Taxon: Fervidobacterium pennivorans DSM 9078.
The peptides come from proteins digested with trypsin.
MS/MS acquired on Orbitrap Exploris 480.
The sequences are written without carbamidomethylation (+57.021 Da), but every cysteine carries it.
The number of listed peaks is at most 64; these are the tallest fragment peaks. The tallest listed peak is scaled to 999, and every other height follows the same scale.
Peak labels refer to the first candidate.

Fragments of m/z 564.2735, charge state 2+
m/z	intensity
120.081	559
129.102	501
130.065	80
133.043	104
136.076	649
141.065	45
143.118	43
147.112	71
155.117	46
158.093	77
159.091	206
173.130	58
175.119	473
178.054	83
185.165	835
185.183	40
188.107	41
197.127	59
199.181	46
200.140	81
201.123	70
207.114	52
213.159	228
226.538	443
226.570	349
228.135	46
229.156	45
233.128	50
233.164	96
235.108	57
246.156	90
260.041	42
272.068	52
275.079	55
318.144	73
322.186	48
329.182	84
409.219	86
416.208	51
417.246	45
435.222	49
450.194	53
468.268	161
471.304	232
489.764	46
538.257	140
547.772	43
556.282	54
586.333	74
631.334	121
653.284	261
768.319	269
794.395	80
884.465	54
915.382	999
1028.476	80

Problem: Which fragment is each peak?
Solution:
y1+: 175.12
y2+: 246.16
y3+: 409.22
y4+: 538.26
y5+: 653.28
y6+: 768.32
y7+: 915.38
y8+: 1028.48
b2+: 213.16
y1-NH3+: 158.09
y5-H2O++: 318.14
a2+: 185.17
YA-CO internal: 207.11
YA internal: 235.11
imm F: 120.08
imm Y: 136.08

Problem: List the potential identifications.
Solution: VIFDDEYAR (secure)

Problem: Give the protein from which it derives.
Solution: Uncharacterized protein (Ferpe_0990, H9UC56), residues 169 to 177.

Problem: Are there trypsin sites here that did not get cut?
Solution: Zero missed sites.

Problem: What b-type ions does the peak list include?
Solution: b2.